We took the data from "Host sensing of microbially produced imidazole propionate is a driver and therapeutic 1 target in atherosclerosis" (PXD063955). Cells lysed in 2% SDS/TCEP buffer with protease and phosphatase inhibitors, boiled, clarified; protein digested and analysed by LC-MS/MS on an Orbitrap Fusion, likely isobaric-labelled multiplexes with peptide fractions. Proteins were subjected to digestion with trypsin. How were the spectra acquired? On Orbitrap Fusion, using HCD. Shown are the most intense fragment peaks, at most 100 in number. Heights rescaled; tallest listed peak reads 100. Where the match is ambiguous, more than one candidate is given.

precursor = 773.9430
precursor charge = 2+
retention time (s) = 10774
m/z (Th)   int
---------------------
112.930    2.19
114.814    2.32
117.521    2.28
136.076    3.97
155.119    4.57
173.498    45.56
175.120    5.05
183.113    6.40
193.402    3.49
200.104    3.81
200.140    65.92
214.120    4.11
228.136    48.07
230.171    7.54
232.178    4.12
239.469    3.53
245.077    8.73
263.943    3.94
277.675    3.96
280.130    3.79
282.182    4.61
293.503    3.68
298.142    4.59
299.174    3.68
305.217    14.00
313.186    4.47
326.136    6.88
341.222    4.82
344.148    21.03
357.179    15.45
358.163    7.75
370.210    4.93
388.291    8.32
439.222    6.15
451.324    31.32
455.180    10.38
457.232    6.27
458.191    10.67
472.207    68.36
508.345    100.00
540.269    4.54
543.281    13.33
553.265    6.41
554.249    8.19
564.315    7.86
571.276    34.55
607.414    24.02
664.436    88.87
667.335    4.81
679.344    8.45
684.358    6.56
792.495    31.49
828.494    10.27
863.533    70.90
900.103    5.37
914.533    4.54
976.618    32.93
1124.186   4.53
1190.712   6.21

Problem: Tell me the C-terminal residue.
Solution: Lysine, i.e. K.

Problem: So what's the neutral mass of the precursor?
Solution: In daltons, 1545.871, from (m/z − 1.00728) × 2.

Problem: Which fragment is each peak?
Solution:
ion	m/z
y1	451.324
y2	508.345
y3	607.414
y4	664.436
y5	792.495
y6	863.533
y7	976.618
y9	1190.712
b2	228.136
b3	357.179
b4	472.207
b5	571.276
b6	684.358
b4-NH3	455.180
b5-H2O	553.265
b5-NH3	554.249
b6-NH3	667.335
a2	200.140
a5	543.281
int(AQ)	200.104
int(GVG)	214.120
int(ED)	245.077
int(IAQ)	313.186
int(EDV-H2O)	326.136
int(EDV)	344.148
int(IED)	358.163
int(IAQG)	370.210
int(IEDV)	457.232
cleaved tag	305.217

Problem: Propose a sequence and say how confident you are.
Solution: NIEDVIAQGVGK(tmtpro)
Assignment confidence: very high
Competing matches: none close

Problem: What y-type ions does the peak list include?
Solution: y1, y2, y3, y4, y5, y6, y7 and y9.

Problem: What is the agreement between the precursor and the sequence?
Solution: Theoretical m/z 773.9416; mass error +1.8 ppm.